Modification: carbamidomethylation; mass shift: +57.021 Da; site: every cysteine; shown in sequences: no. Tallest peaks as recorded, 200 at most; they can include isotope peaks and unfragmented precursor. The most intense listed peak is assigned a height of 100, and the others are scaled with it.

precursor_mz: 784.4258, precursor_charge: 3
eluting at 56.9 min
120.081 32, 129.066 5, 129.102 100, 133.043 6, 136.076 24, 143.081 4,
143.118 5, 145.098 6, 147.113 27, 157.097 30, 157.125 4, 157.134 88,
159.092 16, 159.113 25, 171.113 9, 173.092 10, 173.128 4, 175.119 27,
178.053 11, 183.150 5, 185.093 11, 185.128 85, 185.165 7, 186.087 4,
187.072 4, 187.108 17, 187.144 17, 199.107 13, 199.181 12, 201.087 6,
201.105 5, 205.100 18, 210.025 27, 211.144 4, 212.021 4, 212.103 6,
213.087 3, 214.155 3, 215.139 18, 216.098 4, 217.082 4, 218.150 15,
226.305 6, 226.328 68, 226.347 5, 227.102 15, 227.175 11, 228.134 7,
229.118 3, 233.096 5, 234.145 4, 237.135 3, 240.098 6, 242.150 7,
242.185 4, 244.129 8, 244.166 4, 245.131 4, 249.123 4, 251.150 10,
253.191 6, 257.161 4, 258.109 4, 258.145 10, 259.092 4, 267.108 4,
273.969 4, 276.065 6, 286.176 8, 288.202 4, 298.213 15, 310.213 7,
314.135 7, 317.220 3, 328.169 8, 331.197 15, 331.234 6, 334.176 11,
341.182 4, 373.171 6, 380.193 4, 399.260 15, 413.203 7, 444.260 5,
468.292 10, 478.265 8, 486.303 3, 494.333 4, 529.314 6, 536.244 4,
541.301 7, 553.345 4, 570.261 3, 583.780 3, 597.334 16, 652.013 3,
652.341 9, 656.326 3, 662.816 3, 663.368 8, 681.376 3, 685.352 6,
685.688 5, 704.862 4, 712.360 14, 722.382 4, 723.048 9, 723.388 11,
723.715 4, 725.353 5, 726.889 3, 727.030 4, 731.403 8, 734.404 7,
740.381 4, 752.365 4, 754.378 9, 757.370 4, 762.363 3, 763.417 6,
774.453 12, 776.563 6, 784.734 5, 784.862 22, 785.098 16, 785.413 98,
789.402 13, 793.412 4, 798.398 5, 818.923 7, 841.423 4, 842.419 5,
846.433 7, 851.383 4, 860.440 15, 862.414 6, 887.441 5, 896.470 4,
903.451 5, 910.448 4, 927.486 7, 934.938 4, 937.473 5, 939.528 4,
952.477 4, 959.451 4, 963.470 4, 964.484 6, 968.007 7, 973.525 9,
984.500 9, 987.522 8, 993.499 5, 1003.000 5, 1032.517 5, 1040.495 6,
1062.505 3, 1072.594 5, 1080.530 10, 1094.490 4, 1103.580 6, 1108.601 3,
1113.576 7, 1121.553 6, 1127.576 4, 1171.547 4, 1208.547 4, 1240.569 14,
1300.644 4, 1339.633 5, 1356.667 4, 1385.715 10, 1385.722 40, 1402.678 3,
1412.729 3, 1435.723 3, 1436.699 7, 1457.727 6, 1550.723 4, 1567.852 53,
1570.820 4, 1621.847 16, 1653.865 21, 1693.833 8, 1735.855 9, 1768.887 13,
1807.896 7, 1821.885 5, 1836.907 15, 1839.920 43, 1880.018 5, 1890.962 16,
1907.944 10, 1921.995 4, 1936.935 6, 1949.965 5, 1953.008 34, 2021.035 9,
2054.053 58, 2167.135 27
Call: ALLTLADGGRDESLKVDEHLAK [firm]
PTMs: none
Molecular formula: C101H171N29O35
Error: +2.7 ppm
Intensity explained: 31%
Annotated peaks: 129.102 = y1-H2O; 157.134 = a2; 185.128 = b2; 2054.053 = y19; 1839.920 = y17; 1953.008 = y18; 147.113 = y1; 2167.135 = y20; 1653.865 = y15; 597.334 = y5; 218.150 = y2; 399.260 = b4; 298.213 = b3; 712.360 = y6; 1768.887 = y16; 723.388 = y20^3 isotope; 468.292 = y4; 2021.035 = b19; 723.048 = y20^3; 286.176 = internal TLA; 818.923 = y15-NH3^2; 968.007 = y18-H2O^2; 685.352 = y19^3; 331.234 = y3; 685.688 = y19^3 isotope; 939.528 = y8; 380.193 = internal EHL; 494.333 = b5-H2O; 793.412 = y7-H2O; 1412.729 = b14

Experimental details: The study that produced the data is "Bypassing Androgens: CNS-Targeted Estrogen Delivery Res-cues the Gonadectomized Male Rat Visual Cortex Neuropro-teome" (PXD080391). Origin (species): Rattus norvegicus. Enzymatic digestion was performed using trypsin. The data come from Orbitrap Exploris 480.